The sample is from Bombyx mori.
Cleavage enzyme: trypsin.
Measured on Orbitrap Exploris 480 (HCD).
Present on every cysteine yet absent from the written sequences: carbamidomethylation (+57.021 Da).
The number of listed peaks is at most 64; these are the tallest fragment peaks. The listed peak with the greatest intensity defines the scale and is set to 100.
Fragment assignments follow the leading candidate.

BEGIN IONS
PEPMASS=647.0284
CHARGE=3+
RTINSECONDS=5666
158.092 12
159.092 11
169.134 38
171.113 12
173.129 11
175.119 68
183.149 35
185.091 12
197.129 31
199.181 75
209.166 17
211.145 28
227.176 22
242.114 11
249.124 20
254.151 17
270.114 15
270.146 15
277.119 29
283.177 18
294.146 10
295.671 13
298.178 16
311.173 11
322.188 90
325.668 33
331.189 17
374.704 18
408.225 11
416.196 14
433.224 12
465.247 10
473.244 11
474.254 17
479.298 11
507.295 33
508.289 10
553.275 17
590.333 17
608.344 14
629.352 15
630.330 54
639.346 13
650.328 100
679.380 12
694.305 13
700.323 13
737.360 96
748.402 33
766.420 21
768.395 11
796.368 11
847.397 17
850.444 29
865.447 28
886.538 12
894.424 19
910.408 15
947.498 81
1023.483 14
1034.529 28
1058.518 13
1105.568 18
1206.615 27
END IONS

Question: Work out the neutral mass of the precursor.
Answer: It is 1938.063 Da, since (m/z − 1.00728) × 3 gives that value.

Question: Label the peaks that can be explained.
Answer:
158.092,y1-NH3+
169.134,int PV-CO
175.119,y1+
183.149,int IP-CO
185.091,int SP
197.129,int PV
199.181,a2+
209.166,b2-H2O+
211.145,int IP
227.176,b2+
254.151,int PVG
298.178,int SPL
311.173,int VGPG
325.668,y5++
408.225,int PVGPG
465.247,y8-H2O++
474.254,y8++
507.295,int PVGPGV
553.275,y4+
650.328,y5+
737.360,y6+
850.444,y7+
947.498,y8+
1034.529,y9+
1105.568,y10+
1206.615,y11+

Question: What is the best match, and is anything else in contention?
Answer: LIPVGPGVTASPLSPSQYR (99%)